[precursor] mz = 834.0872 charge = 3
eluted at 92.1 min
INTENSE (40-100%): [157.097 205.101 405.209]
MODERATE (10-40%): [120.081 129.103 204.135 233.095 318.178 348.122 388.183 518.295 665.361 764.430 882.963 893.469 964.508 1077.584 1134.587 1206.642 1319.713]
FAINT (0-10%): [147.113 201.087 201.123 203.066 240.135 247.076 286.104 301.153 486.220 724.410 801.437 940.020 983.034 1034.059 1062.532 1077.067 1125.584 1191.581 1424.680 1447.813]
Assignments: y1+ at 147.11; y2+ at 204.14; y3+ at 318.18; y4+ at 405.21; y5+ at 518.30; y6+ at 665.36; y7+ at 764.43; y8+ at 893.47; y9+ at 964.51; y10+ at 1077.58; y11+ at 1206.64; y12+ at 1319.71; y13+ at 1447.81; y13++ at 724.41; y16++ at 882.96; y18++ at 983.03; y20++ at 1077.07; y21++ at 1134.59; b2+ at 233.10; b3+ at 348.12; y1-H2O+ at 129.10; y3-NH3+ at 301.15; y4-NH3+ at 388.18; y21-H2O++ at 1125.58; y22-NH3++ at 1191.58; a2+ at 205.10; internal AE at 201.09; internal SL at 201.12; internal DS at 203.07; internal MD at 247.08; imm F at 120.08
Peptide candidates:
1) TMDSTSLTSEKLELAEVFLSNGK 99%
Chemical formula: C107H178N26O40S; Monoisotopic mass: 2499.2414 Da; Precursor error: -0.7 ppm; Intensity explained: 79%; Protein: Proteasome subunit alpha type (LOC101257034, A0A3Q7F6F6); Residues: 199-221; Neutral mass: 2499.240 Da; Residues whose order the peaks leave open: T1-M2, S4-T5, S6-L7, T8-E10

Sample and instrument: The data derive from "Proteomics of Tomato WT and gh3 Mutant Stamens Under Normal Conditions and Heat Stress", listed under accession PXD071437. The material is from Solanum lycopersicum. Recorded for this sample: strain: Micro-Tom; material: stamens from 10 mm floral buds. Proteolytic enzyme: trypsin. Acquired on Q Exactive.